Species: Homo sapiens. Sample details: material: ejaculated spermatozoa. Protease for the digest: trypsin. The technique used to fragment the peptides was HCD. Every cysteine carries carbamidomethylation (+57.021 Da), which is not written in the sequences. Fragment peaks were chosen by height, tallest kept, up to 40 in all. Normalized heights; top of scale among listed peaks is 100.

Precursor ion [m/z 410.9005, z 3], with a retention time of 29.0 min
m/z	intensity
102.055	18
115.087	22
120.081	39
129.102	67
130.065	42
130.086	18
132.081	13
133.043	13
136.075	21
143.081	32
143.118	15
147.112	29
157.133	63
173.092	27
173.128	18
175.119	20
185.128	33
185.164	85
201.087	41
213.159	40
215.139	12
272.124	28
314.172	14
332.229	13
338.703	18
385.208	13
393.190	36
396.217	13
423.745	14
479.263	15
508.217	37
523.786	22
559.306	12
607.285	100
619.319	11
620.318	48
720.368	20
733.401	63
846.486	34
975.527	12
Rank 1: LAAEILCQGKK
Reliability: very high, 99%
Molecular formula: C53H95N15O16S | Calculated mass: 1229.6802 Da | Precursor mass error: -0.4 ppm | Species: Homo sapiens | Precursor neutral mass: 1229.680 Da | Residues whose order the peaks leave open: C7-Q8, G9-K10
Matched peaks:
102.055	18	imm(E)
115.087	22	none
120.081	39	none
129.102	67	y1-H2O
130.065	42	none
130.086	18	y1-NH3
132.081	13	none
133.043	13	imm(C(cam))
136.075	21	none
143.081	32	none
143.118	15	none
147.112	29	y1
157.133	63	a2
173.092	27	none
173.128	18	none
175.119	20	none
185.128	33	b2
185.164	85	none
201.087	41	none
213.159	40	none
215.139	12	none
272.124	28	int(AAE)
314.172	14	int(AEI)
332.229	13	y3
338.703	18	none
385.208	13	b4
393.190	36	none
396.217	13	none
423.745	14	y7++
479.263	15	y8-H2O++
508.217	37	none
523.786	22	y9++
559.306	12	y10++
607.285	100	none
619.319	11	none
620.318	48	y5
720.368	20	none
733.401	63	y6
846.486	34	y7
975.527	12	y8